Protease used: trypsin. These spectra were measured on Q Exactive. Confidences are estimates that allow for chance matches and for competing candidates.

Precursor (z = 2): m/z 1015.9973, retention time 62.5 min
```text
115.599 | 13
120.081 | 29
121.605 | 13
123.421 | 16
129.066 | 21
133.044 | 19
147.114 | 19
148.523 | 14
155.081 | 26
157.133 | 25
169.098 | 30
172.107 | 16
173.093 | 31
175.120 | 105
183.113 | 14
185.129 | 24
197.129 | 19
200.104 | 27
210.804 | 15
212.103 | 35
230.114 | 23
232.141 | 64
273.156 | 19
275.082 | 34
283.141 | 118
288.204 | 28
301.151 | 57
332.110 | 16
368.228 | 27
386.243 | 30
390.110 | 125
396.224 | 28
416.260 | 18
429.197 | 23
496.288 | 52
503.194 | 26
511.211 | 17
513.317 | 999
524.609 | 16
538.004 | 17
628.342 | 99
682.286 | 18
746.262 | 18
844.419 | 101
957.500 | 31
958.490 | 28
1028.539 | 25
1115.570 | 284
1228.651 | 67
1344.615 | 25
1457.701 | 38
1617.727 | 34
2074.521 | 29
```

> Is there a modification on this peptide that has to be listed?
Yes. On the peptide: carbamidomethylation on C6.

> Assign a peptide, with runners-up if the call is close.
AGATLC[+57.0215]NDISALTDDPALGR - 99%

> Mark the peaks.
129.066: b(2); 133.044: imm(C(cam)); 155.081: int(AT-18); 157.133: int(AL-28); 169.098: int(PA); 172.107: a(3); 173.093: int(AT); 175.120: y(1); 185.129: int(AL); 200.104: b(3); 212.103: int(GAT-18); 230.114: int(GAT); 232.141: y(2); 273.156: a(4); 275.082: int(C[+57.0215]N); 283.141: b(4)-18; 301.151: b(4); 332.110: int(TDD); 390.110: int(C[+57.0215]ND); 396.224: b(5)-18; 416.260: y(4); 496.288: y(5)-17; 503.194: int(LC[+57.0215]ND); 513.317: y(5); 628.342: y(6); 844.419: y(8); 957.500: y(9); 1028.539: y(10); 1115.570: y(11); 1228.651: y(12)

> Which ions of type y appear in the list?
y1, y2, y4, y5, y6, y8, y9, y10, y11 and y12.